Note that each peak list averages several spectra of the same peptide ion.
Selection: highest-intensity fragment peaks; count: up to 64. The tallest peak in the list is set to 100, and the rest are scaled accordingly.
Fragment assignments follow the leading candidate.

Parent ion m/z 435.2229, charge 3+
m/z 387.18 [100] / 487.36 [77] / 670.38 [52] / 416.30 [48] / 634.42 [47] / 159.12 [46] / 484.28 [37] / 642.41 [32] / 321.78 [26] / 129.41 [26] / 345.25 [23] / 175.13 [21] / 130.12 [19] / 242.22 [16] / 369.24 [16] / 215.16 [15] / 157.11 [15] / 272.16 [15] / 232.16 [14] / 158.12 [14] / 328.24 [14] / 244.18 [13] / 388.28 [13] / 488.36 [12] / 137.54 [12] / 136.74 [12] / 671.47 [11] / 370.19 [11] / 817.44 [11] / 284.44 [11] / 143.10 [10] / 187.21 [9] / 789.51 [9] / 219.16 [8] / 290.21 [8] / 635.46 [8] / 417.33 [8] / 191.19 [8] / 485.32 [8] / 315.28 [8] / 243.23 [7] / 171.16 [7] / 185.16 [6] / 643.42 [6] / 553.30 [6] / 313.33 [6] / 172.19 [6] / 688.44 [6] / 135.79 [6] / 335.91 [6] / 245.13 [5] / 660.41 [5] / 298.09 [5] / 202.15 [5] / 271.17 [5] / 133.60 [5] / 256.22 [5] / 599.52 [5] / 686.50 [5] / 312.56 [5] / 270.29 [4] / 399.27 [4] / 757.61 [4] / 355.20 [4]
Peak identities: y(1) at 175.13, y(2) at 232.16, y(3) at 345.25, y(4) at 416.30, y(5) at 487.36, y(6) at 634.42, b(2) at 272.16, b(2)^2+ at 136.74, b(3) at 387.18, b(4) at 484.28, b(5) at 670.38, b(5)^2+ at 335.91, b(6) at 817.44, y(1)-H2O at 157.11, y(2)-NH3 at 215.16, y(3)-NH3 at 328.24, y(4)-NH3 at 399.27, b(3)-H2O at 369.24, a(2) or y(5)^2+ at 244.18, imm W at 159.12, b(3) M+1 at 388.28, y(4) M+1 at 417.33, b(4) M+1 at 485.32, y(5) M+1 at 488.36, y(6) M+1 at 635.46, b(5) M+1 at 671.47
Leading candidate: RDDPWFAALGR 0.99
Chemical formula: C59H86N18O16 | Calculated monoisotopic mass: 1302.6469 Da | Bond coverage: 9 of 10 | Order not fixed by the main ion series: R1-D2

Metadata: Species: Zea mays. Fragmentation | HCD. MS2 resolution: low (0.5 m/z tolerance).